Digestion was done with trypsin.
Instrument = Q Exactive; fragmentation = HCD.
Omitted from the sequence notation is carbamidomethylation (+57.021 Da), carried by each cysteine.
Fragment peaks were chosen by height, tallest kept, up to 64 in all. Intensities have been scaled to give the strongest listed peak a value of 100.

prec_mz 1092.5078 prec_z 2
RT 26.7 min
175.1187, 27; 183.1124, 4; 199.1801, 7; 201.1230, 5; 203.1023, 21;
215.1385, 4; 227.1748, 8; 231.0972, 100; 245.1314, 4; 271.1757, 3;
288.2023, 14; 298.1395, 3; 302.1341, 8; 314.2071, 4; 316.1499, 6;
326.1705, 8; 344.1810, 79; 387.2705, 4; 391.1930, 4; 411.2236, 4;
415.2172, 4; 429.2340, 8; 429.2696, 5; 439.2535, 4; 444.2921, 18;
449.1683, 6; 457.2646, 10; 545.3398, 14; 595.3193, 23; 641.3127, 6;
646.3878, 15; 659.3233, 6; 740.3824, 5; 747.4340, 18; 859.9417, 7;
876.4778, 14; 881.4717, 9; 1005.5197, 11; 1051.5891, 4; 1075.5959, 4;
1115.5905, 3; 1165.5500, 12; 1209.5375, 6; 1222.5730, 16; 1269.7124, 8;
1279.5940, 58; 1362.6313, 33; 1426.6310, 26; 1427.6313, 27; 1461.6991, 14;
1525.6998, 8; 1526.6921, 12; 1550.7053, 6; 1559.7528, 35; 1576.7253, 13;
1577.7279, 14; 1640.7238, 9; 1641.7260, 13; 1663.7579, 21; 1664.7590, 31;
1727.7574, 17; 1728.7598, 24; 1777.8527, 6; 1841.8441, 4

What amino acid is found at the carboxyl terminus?
Arginine, symbol R.

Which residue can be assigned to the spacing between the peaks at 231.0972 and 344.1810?
Delta = 113.0838; match: leucine or isoleucine (L/I) (residue mass 113.0841).

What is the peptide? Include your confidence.
TELLSDVM[Oxidation]GGCEETTTGVIR, 0.99

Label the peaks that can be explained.
175.1187 y1 | 183.1124 int LS-18 | 199.1801 int LL-28 | 201.1230 int LS | 203.1023 a2 | 227.1748 int LL | 231.0972 b2 | 271.1757 y2-17 | 288.2023 y2 | 298.1395 int LSD-18 | 302.1341 int SDV | 314.2071 int LLS | 316.1499 int LSD | 326.1705 b3-18 | 344.1810 b3 | 387.2705 y3 | 415.2172 int LSDV | 429.2340 int LLSD | 429.2696 a4 | 439.2535 b4-18 | 444.2921 y4 | 449.1683 int SDVM[Oxidation] | 457.2646 b4 | 545.3398 y5 | 641.3127 b6-18 | 646.3878 y6 | 659.3233 b6 | 740.3824 b7-18 | 747.4340 y7 | 876.4778 y8 | 1005.5197 y9 | 1165.5500 y10 | 1222.5730 y11 | 1279.5940 y12 | 1362.6313 y13-64 | 1426.6310 y13 | 1427.6313 y13 isotope | 1461.6991 y14-64 | 1525.6998 y14 | 1526.6921 y14 isotope | 1576.7253 y15-64 | 1577.7279 y15-64 isotope | 1640.7238 y15 | 1641.7260 y15 isotope | 1663.7579 y16-64 | 1664.7590 y16-64 isotope | 1727.7574 y16 | 1728.7598 y16 isotope

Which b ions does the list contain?
b2, b3, b4 and b6.